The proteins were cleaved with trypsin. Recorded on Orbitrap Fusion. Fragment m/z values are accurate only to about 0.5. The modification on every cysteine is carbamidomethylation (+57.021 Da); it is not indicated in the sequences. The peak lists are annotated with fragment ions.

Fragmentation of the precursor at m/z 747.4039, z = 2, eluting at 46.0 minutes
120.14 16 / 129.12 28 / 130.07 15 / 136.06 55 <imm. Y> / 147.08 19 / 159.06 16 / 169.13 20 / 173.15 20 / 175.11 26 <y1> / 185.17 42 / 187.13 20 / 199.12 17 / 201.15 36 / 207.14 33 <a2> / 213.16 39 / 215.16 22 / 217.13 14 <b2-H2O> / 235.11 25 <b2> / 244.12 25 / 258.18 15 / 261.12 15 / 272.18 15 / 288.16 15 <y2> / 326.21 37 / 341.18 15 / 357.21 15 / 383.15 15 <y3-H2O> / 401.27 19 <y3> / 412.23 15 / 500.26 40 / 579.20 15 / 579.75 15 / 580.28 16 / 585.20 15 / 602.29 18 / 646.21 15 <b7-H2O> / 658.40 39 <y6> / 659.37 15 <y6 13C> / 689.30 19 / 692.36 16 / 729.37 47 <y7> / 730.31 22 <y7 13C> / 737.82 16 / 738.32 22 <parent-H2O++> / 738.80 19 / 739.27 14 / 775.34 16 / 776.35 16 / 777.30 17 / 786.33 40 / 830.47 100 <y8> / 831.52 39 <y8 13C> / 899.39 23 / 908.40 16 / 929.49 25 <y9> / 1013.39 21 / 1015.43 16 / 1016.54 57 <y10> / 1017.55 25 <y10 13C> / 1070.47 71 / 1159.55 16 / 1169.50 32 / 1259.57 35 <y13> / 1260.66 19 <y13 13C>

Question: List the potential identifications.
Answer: {"AYGGESVTAGSILIR": "very strong, 99%"}

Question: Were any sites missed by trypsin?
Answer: The peptide contains none.

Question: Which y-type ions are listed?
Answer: y1, y2, y3, y6, y7, y8, y9, y10 and y13.

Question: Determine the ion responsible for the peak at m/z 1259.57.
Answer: Identity of m/z 1259.57: y13 - the last 13 residues (GGESVTAGSILIR), charge 1+.